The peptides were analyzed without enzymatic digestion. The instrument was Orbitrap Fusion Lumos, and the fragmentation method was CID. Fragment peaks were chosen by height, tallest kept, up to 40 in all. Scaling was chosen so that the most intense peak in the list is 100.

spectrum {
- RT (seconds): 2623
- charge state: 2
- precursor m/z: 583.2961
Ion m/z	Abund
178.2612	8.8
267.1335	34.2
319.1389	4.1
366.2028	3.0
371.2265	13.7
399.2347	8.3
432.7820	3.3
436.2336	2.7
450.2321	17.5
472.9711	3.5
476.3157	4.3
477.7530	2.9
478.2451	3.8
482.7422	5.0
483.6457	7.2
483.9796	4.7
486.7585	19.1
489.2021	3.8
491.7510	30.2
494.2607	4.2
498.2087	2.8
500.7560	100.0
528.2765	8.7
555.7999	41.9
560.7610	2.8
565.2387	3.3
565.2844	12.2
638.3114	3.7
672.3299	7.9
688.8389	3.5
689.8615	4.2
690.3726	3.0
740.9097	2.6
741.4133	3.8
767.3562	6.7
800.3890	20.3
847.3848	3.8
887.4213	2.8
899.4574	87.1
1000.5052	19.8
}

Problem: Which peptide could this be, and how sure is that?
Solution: REIEGSQVTF - 0.99

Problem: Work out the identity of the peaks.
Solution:
* 267.1335 = y2
* 366.2028 = y3
* 399.2347 = b3
* 450.2321 = b8++
* 491.7510 = b9-H2O++
* 494.2607 = y4
* 500.7560 = b9++
* 528.2765 = b4
* 638.3114 = y6
* 672.3299 = b6
* 767.3562 = y7
* 800.3890 = b7
* 899.4574 = b8
* 1000.5052 = b9

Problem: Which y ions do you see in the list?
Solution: y2, y3, y4, y6 and y7.

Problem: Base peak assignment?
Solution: m/z 500.7560 corresponds to b9++, i.e. the first 9 residues (REIEGSQVT), charge 2+.

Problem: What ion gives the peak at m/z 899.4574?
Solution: m/z 899.4574 is identified as b8, representing the first 8 residues (REIEGSQV), charge 1+.

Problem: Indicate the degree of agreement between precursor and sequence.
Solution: The theoretical m/z is 583.2960, which gives an error of +0.1 ppm.